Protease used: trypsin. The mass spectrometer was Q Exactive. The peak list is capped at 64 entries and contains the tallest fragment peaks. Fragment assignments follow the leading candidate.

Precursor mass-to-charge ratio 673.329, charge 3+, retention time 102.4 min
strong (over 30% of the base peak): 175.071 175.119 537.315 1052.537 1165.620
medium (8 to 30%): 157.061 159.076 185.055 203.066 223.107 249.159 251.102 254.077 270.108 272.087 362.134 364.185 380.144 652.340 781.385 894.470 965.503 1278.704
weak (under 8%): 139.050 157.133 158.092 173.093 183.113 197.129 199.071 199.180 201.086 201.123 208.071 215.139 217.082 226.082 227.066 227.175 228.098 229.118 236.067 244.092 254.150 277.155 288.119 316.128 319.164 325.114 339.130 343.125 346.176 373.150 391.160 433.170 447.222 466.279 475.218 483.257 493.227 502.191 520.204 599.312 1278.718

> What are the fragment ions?
y1 = 175.12, y3 = 466.28, y4 = 537.32, y5 = 652.34, y6 = 781.39, y7 = 894.47, y8 = 965.50, y8^2+ = 483.26, y9 = 1052.54, y10 = 1165.62, y11 = 1278.70, b2 = 203.07, y1-NH3 = 158.09, b2-H2O = 185.06, b3-H2O = 272.09, b4-H2O = 343.13, a2 = 175.07, SA internal = 159.08, AE-CO internal = 173.09, IS-H2O internal = 183.11, ES-H2O internal = 199.07, II-CO internal = 199.18, AE internal = 201.09, IS internal = 201.12, ES internal = 217.08, SY-CO internal = 223.11, II internal = 227.18, YI-CO internal = 249.16, SY internal = 251.10, SAE-H2O internal = 270.11, YI internal = 277.16, SAE internal = 288.12, SYI-H2O internal = 346.18, ESY-H2O internal = 362.13, SYI internal = 364.19, ESY internal = 380.14, ESYI internal = 493.23

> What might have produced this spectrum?
DSSAESYIISAIEDAYKR
Reliability: 99%